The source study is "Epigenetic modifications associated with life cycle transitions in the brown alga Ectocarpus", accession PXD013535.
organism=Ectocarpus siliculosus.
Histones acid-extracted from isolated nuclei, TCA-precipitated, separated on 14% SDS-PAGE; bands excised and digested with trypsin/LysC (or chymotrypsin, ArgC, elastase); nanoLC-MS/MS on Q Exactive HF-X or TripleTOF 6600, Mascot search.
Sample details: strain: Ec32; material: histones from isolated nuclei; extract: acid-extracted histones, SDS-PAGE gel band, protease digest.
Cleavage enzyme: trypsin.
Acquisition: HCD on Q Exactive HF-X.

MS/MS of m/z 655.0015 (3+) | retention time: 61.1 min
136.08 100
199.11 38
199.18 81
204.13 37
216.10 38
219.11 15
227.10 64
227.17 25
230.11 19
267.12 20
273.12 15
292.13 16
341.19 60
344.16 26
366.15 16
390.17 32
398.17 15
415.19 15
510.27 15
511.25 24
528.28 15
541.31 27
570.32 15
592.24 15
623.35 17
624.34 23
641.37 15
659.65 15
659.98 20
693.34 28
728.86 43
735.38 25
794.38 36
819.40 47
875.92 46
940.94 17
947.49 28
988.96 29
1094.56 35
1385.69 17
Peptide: NSVGGVATEINSVNYVSPR, low
Explained peaks: {"Y immonium": 136.08, "y(3)-H2O": 341.19, "b(5)-NH3": 398.17, "b(5)": 415.19, "y(6)": 735.38}